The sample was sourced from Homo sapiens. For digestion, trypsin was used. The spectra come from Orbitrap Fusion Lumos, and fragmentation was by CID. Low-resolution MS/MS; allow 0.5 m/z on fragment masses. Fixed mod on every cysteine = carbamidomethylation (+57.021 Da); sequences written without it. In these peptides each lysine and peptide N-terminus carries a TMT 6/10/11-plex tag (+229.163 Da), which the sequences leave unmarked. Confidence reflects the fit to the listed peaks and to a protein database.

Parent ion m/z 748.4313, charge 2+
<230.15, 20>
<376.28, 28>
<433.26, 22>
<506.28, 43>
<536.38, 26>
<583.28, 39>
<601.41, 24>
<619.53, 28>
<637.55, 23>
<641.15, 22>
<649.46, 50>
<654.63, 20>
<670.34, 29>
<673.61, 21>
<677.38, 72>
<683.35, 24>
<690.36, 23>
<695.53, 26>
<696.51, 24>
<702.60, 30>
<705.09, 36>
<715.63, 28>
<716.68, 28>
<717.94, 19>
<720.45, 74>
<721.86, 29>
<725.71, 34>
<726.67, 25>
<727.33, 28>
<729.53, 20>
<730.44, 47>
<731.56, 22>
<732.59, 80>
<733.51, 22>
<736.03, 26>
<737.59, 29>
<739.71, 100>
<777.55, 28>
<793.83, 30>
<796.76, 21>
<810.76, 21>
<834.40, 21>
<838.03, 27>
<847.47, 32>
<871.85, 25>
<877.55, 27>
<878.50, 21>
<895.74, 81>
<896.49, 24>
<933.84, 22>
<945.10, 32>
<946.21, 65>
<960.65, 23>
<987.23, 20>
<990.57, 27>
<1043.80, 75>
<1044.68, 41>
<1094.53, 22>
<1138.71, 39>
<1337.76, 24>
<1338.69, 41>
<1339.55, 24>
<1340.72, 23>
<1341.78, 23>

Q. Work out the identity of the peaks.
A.
* 376.28 = y1 +K
* 536.38 = y2 +C
* 649.46 = y3 +L
* 877.55 = y5 +EV
* 990.57 = y6 +I
* 506.28 = b2 +FE
* 619.53 = b3 +I
* 847.47 = b5 +EV
* 960.65 = b6 +L
* 601.41 = b3-H2O
* 730.44 = b4-H2O
* 739.71 = precursor-H2O^2+
* 731.56 = b4-H2O isotope

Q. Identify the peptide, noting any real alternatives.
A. FEIEVLCK
Probability: 0.95

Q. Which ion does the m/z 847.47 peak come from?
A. The ion b5 gives the peak at m/z 847.47; it corresponds to the first 5 residues (FEIEV), charge 1+.

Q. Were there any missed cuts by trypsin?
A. None.

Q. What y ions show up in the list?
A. y1, y2, y3, y5 and y6.